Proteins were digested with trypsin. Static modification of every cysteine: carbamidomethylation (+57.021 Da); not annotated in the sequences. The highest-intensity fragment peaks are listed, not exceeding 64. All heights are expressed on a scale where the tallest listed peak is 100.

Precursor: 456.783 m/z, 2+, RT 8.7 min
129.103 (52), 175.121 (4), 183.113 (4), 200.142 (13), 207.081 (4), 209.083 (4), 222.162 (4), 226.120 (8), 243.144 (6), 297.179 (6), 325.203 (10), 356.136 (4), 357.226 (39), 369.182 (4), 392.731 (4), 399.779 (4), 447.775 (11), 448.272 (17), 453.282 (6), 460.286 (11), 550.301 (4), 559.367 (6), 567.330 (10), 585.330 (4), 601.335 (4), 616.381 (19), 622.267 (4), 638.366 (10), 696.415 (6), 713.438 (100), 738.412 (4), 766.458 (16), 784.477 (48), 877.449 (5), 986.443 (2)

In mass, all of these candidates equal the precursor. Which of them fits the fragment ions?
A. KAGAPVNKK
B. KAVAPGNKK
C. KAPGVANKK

C
Matched b and y ion counts: 7 for A, 7 for B and 11 for C.

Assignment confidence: high
Fragment matches:
129.103 → y1-18
183.113 → b2-17
200.142 → b2
226.120 → internal APG
243.144 → internal NK
357.226 → y7^2+
392.731 → y8^2+
447.775 → precursor-18^2+
448.272 → precursor-17^2+
453.282 → b5
460.286 → y4
559.367 → y5
567.330 → internal PGVANK
616.381 → y6
638.366 → b7
696.415 → y7-17
713.438 → y7
766.458 → b8
784.477 → y8